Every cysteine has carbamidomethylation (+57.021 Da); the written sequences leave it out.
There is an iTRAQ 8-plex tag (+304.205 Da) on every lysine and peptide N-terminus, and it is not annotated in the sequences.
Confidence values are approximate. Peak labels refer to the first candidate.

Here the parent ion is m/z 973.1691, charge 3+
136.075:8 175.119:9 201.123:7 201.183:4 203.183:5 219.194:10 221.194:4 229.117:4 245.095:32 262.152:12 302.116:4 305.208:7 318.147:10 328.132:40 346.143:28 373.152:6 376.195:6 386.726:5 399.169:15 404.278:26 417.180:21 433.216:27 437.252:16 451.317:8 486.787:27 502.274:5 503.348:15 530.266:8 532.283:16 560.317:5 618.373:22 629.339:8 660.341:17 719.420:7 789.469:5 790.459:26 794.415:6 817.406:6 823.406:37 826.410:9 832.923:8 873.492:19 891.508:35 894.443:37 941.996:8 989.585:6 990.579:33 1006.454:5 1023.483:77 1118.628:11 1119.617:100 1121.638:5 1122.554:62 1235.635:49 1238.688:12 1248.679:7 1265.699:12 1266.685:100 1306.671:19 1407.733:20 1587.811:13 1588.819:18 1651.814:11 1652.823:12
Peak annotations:
136.075,immonium Y
175.119,y1
201.123,int. TV
229.117,int. VE
245.095,int. PM[+15.9949]
262.152,y2
328.132,int. PM[+15.9949]T-H2O
346.143,int. PM[+15.9949]T
376.195,y3
404.278,b1
417.180,int. PM[+15.9949]TA
433.216,y4
503.348,b2
530.266,int. PM[+15.9949]TAL
532.283,y5
618.373,b3
660.341,y6
719.420,b4
790.459,b5
817.406,y15-H2O^2+
823.406,y7
826.410,y15^2+
873.492,b6-H2O
891.508,b6
894.443,y8
990.579,b7
1006.454,y9-NH3
1023.483,y9
1119.617,b8
1122.554,y10
1235.635,y11
1238.688,a9
1248.679,b9-H2O
1266.685,b9
1306.671,y12
1407.733,y13
1587.811,y15-CH4SO
1588.819,y15-CH4SO isotope
1651.814,y15
1652.823,y15 isotope
Suggested sequence: VVN[+0.9840]TATVEFPM[+15.9949]TALVEAYQVGNSR, 85%; VVN[+0.9840]TATVEFP[+15.9949]MTALVEAYQVGNSR, 10%
Chemical formula: C121[13C]7H205N32[15N]O42S
Calculated mass: 2916.4846 Da
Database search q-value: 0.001
Source protein: Uncharacterized protein (PTTT1_LOCUS37578, A0A8J9SBM9)
Precursor neutral mass: 2916.485 Da
Residues the ladder does not order: P10-M11

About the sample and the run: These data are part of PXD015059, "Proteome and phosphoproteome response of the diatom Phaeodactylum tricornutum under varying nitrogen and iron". In terms of species, the sample is from Phaeodactylum tricornutum. The sample: material: cells. Cleaved with trypsin. The experiment used LTQ Orbitrap Velos as its mass spectrometer.